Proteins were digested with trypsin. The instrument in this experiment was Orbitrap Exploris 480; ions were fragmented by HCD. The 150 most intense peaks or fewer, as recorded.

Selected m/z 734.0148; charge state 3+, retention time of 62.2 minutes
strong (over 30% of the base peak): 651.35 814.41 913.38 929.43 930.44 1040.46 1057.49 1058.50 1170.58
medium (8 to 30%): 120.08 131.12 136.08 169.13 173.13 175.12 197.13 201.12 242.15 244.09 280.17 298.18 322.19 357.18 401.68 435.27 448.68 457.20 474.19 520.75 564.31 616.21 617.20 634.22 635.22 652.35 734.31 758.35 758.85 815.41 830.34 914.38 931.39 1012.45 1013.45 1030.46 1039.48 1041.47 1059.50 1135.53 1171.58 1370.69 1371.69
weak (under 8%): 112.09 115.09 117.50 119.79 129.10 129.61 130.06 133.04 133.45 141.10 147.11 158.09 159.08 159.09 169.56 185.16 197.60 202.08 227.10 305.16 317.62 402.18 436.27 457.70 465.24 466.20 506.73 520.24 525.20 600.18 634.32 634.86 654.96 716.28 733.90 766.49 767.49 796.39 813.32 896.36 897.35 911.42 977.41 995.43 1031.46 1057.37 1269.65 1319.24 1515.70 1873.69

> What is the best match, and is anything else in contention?
TGNSNC(+57.02)PVTVLQDYSEIFR
Probability correct: 0.99
Runners-up: none found

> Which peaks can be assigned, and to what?
1057.49 [y8], 929.43 [y7], 814.41 [y6], 1170.58 [y9], 913.38 [b9-H2O], 651.35 [y5], 930.44 [y7 isotope], 1058.50 [y8 isotope], 1040.46 [y8-NH3], 136.08 [Y immonium], 634.22 [b6], 120.08 [F immonium], 1171.58 [y9 isotope], 815.41 [y6 isotope], 175.12 [y1], 169.13 [internal PV-CO], 931.39 [b9], 322.19 [y2], 435.27 [y3], 564.31 [y4], 280.17 [internal PVT-H2O], 242.15 [internal LQ], 1039.48 [y8-H2O], 617.20 [b6-NH3], 1041.47 [y8-NH3 isotope], 173.13 [internal VT-CO], 1030.46 [b10], 1013.45 [b10-H2O isotope], 1370.69 [y11], 652.35 [y5 isotope], 1012.45 [b10-H2O], 298.18 [internal PVT], 244.09 [internal QD], 201.12 [internal VT], 830.34 [b8], 1371.69 [y11 isotope], 474.19 [b5], 1059.50 [y8 2nd isotope], 357.18 [internal LQD], 197.13 [internal PV], 616.21 [b6-H2O], 635.22 [b6 isotope], 159.08 [b2], 202.08 [internal NS], 1031.46 [b10 isotope], 1269.65 [y10], 305.16 [y2-NH3], 158.09 [y1-NH3], 133.04 [C(cam) immonium], 796.39 [y6-H2O], 813.32 [b8-NH3], 634.32 [y5-NH3], 520.24 [y8-H2O^2+], 911.42 [y7-H2O], 436.27 [y3 isotope], 112.09 [R-NH3 immonium]

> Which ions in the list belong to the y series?
y1, y2, y3, y4, y5, y6, y7, y8, y9, y10 and y11.

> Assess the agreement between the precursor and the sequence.
Using the theoretical m/z of 734.0162, one obtains an error of -1.8 ppm.

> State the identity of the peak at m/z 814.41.
Peak m/z 814.41 -> y6: the last 6 residues (YSEIFR), charge 1+.